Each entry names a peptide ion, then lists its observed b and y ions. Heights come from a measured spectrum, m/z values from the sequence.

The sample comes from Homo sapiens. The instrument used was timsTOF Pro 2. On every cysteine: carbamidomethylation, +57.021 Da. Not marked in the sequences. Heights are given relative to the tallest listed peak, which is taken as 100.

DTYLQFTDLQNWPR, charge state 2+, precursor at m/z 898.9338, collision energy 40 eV
700.353 : 100% = y5
984.431 : 84% = b8
869.404 : 76% = b7
572.294 : 72% = y4
621.288 : 63% = b5
380.145 : 59% = b3
768.356 : 59% = b6
1097.515 : 59% = b9
1304.638 : 32% = y10
493.229 : 29% = b4
1029.511 : 13% = y8

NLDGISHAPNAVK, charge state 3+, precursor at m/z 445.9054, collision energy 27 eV
528.314 : 100% = y5
554.791 : 84% = y11 2+
599.351 : 52% = y6
823.442 : 48% = y8
497.277 : 32% = y10 2+
368.709 : 27% = y7 2+
611.333 : 22% = y12 2+
808.395 : 19% = b8
412.225 : 18% = y8 2+
510.249 : 17% = b10 2+
736.410 : 17% = y7
468.767 : 17% = y9 2+
595.302 : 17% = b12 2+
369.182 : 16% = b7 2+
431.261 : 14% = y4
737.358 : 11% = b7
993.548 : 9% = y10
936.526 : 8% = y9
1090.528 : 8% = b11
905.448 : 8% = b9
317.218 : 7% = y3
1108.575 : 6% = y11
1019.490 : 5% = b10
246.181 : 2% = y2
264.661 : 2% = y5 2+

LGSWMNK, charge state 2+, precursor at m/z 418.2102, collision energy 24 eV
665.308 : 100% = y5
578.276 : 61% = y4
722.329 : 42% = y6
689.308 : 29% = b6
261.156 : 18% = y2
258.145 : 18% = b3
392.196 : 10% = y3